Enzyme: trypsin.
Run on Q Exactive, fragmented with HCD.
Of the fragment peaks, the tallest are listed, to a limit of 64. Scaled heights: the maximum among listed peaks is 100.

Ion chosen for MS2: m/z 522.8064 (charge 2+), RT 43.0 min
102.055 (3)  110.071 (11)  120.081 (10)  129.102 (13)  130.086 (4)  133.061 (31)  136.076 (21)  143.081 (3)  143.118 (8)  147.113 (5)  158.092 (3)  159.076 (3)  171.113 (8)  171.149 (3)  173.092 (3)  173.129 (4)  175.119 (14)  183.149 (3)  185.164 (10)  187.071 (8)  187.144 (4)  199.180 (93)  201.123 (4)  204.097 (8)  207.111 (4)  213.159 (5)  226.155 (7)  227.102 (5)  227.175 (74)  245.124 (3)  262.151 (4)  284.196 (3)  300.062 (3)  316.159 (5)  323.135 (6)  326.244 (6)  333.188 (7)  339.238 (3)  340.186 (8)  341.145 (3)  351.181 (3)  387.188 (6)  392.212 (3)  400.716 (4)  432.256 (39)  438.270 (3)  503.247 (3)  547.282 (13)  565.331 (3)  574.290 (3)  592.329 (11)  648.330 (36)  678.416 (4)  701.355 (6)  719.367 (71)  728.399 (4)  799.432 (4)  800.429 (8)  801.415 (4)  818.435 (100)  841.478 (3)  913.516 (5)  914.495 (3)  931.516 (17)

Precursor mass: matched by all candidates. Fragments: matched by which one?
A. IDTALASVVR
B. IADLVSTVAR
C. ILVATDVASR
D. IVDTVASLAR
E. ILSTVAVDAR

Option C, ILVATDVASR. Tally of matched b and y ions: 2 for A, 2 for B, 11 for C, 3 for D and 4 for E.

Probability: 0.99
Annotated peaks: y8 = 818.435, a2 = 199.180, b2 = 227.175, y7 = 719.367, y4 = 432.256, y6 = 648.330, y9 = 931.516, y1 = 175.119, y5 = 547.282, int(LV-CO) = 185.164, y8-H2O = 800.429, int(VA) = 171.113, int(VA-CO) = 143.118, y3 = 333.188, int(VATD) = 387.188, y7-H2O = 701.355, b3 = 326.244, int(LV) = 213.159, y9-H2O = 913.516, y3-NH3 = 316.159, y8-H2O^2 = 400.716, y2 = 262.151, y8-NH3 = 801.415, y2-NH3 = 245.124, y1-NH3 = 158.092, int(AS) = 159.076, y7-H2O^2 = 351.181, int(LVA) = 284.196, y9-NH3 = 914.495, int(AT) = 173.092